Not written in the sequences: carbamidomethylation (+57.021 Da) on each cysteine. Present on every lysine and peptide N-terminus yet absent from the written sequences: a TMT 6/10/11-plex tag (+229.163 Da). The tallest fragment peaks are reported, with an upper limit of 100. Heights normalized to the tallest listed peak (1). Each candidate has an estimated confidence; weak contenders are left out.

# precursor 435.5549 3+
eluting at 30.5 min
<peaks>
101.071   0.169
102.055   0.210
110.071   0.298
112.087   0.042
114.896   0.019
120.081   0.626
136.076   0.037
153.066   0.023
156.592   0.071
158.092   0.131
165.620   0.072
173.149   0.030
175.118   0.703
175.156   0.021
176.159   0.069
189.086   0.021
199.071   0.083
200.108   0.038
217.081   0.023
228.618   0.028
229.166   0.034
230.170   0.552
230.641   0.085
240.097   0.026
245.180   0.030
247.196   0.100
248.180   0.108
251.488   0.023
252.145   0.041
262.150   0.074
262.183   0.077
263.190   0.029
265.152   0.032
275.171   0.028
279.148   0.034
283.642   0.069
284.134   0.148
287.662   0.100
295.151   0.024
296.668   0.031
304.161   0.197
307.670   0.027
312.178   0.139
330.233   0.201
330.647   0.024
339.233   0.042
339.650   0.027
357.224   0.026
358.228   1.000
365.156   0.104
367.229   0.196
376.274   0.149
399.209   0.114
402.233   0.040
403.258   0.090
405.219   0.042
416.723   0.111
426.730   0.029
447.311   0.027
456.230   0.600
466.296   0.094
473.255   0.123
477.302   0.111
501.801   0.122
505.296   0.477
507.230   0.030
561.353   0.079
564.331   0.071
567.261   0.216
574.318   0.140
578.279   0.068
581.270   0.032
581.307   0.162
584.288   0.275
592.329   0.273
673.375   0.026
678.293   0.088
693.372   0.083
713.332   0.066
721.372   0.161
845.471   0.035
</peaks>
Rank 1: QFSEQGSHR (99%)
Molecular formula: C52[13C]4H86N17[15N]O18
Mass error: -3.3 ppm
Explained intensity: 70%
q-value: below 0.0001
Protein: 2'-5'-oligoadenylate synthase 3 (Oas3, Q8VI93)
Measured neutral mass: 1303.643 Da
Residues the ladder does not order: none
Matched peaks: {"175.118": "y1", "312.178": "y2", "156.592": "y2++", "399.209": "y3", "200.108": "y3++", "456.230": "y4", "228.618": "y4++", "584.288": "y5", "713.332": "y6", "358.228": "b1", "505.296": "b2", "592.329": "b3", "721.372": "b4", "158.092": "y1-NH3", "295.151": "y2-NH3", "567.261": "y5-NH3", "283.642": "y5-H2O++", "284.134": "y5-NH3++", "574.318": "b3-H2O", "330.233": "a1", "477.302": "a2", "564.331": "a3", "693.372": "a4", "189.086": "SE-CO internal", "199.071": "SE-H2O internal", "217.081": "SE internal", "101.071": "immonium Q", "102.055": "immonium E", "110.071": "immonium H", "112.087": "immonium R-NH3", "120.081": "immonium F", "230.170": "whole tag"}

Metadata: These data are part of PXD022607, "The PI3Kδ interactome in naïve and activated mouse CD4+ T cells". Source organism: Mus musculus. Experimental condition: material: CD4+ T cell blasts; extract: streptavidin affinity purification; mixed: p110δ-AviTag vs control pull-down, unstimulated vs TCR-stimulated. Enzyme: trypsin. The spectra come from Q Exactive Plus, and fragmentation was by HCD.